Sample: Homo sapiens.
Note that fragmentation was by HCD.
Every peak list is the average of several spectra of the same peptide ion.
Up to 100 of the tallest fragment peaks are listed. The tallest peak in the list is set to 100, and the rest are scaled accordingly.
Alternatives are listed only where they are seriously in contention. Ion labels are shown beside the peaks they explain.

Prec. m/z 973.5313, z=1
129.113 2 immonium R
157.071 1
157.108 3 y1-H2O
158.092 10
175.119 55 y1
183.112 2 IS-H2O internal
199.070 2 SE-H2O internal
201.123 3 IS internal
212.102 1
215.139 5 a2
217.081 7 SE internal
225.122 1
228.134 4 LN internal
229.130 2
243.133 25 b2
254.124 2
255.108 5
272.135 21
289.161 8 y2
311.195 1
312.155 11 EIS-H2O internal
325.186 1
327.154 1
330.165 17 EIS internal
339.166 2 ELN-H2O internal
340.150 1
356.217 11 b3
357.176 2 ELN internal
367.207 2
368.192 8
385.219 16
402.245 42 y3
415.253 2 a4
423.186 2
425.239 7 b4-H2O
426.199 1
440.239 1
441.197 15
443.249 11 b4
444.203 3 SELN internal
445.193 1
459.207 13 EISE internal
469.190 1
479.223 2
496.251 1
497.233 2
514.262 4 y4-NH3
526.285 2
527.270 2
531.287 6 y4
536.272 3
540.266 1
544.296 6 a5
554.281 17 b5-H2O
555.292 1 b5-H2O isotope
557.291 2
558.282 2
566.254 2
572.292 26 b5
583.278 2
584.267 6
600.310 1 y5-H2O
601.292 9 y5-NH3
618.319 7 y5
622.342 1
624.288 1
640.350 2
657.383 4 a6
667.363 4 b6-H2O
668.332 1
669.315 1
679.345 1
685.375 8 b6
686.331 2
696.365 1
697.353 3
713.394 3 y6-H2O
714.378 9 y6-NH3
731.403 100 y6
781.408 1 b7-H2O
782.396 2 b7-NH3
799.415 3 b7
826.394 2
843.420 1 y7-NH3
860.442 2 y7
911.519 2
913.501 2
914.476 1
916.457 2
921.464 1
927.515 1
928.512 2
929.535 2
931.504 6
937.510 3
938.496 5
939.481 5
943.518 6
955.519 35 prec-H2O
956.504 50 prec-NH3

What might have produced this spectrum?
{"IEISELNR": "99%"}

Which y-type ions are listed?
y1, y2, y3, y4, y5, y6 and y7.

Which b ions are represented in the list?
b2, b3, b4, b5, b6 and b7.

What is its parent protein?
Keratin, type II cytoskeletal 2 epidermal (KRT2, P35908), residues 394 to 401; number of other genes with the same peptide: 1.

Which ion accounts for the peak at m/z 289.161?
The peak at m/z 289.161 is the ion y2, which here means the last 2 residues (NR), charge 1+.